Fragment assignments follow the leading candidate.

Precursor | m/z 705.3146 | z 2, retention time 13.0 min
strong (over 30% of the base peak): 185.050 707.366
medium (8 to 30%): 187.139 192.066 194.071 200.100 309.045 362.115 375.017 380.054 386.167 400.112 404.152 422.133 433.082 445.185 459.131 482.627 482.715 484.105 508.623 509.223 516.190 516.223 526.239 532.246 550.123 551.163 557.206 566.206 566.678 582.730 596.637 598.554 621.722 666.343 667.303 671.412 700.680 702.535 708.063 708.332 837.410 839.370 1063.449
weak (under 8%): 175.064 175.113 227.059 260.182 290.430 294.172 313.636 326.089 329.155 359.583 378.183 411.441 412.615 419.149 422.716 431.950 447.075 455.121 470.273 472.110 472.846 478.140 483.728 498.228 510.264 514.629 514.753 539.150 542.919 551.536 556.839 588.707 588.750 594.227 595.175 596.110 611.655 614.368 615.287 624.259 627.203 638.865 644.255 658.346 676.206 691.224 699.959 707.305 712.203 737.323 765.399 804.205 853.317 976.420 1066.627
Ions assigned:
m/z 175.11: y1 +R
m/z 667.30: y5
m/z 839.37: y7 +GD
m/z 976.42: y8 +H
m/z 1063.45: y9 +S
m/z 532.25: y9²⁺
m/z 200.10: b2 +AQ
m/z 329.16: b3-H2O
Matches: {"AQFSHGDEVTYR": "90%"}
Modifications: none | Elemental formula: C61H88N18O21 | Mass error: -15.9 ppm | Bond coverage: 6 of 11 | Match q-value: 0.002 | Order taken from the database: A1-Q2, G6-D7, E8-Y11

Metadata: The sample was prepared from Gallus gallus. Sample conditions: strain: Hy-line Brown; material: serum; heat stress: chronic cyclic 27-35 °C; method: nanoLC-MS/MS Q-TOF positive mode. The protein sample was treated with trypsin for digestion.